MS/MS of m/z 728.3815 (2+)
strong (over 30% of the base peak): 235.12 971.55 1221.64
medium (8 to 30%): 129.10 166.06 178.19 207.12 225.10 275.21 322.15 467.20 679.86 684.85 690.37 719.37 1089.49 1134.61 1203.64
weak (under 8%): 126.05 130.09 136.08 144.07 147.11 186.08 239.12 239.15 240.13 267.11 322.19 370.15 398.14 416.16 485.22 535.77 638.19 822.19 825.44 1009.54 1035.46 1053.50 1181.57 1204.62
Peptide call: PHSYPALSAEQKK
Match probability: 0.99
Modifications: none
Molecular formula: C65H102N18O20
Calculated monoisotopic mass: 1454.7518 Da
Error: -2.3 ppm
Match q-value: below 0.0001
From protein: Fructose-bisphosphate aldolase C (ALDOC, P09972)
Protein's organism: Homo sapiens
Neutral mass: 1454.748 Da
Residues whose order the peaks leave open: P5-L7, S8-E10
Annotated peaks:
147.11  y1
275.21  y2
690.37  y6
971.55  y9
1134.61  y10
1221.64  y11
679.86  y12²⁺
235.12  b2
322.15  b3
1053.50  b10
129.10  y1-H2O
130.09  y1-NH3
1203.64  y11-H2O
1204.62  y11-NH3
467.20  b4-H2O
207.12  a2
225.10  int(HS)
136.08  imm Y

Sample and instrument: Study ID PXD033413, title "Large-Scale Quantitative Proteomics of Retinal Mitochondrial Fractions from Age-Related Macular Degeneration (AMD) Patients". Organism(s): Homo sapiens. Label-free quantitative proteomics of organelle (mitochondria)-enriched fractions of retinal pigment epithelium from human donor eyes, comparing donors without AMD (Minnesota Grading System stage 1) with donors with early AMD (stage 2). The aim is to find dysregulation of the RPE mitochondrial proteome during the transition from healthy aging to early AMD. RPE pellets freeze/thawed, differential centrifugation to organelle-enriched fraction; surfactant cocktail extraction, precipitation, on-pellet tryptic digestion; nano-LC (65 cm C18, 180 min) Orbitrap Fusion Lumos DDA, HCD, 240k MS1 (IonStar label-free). Proteins were proteolysed with trypsin. MS instrument: Orbitrap Fusion Lumos.